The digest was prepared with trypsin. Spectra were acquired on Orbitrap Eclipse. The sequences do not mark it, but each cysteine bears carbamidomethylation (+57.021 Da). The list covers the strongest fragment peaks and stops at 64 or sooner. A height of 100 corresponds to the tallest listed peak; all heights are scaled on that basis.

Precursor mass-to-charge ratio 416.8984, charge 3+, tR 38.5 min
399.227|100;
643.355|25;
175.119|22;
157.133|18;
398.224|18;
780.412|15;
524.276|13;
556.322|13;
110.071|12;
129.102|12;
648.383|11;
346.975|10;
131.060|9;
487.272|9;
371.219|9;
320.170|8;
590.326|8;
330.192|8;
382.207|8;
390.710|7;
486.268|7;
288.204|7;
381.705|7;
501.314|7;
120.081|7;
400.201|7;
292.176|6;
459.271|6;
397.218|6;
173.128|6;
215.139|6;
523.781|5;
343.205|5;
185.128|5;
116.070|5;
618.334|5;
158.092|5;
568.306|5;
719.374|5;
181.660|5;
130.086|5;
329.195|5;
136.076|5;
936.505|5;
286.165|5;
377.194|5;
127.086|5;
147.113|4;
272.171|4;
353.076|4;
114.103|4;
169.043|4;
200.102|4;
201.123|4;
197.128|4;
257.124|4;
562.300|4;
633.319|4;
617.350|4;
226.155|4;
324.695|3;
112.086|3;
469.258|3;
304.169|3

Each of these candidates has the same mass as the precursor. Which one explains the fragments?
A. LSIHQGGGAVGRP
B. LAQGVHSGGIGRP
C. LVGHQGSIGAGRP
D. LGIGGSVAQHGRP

Best fit: B
Count of matched b and y ions: 6 for A, 10 for B, 4 for C and 4 for D.

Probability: 0.99
Labelled peaks: [(116.070, "y1"), (272.171, "y2"), (329.195, "y3"), (556.322, "y6"), (643.355, "y7"), (780.412, "y8"), (390.710, "y8++"), (936.505, "y10"), (568.306, "y12++"), (185.128, "b2"), (381.705, "y8-H2O++"), (523.781, "y11-H2O++"), (524.276, "y11-NH3++"), (157.133, "a2"), (257.124, "internal AQG"), (110.071, "imm. H"), (112.086, "imm. R-NH3")]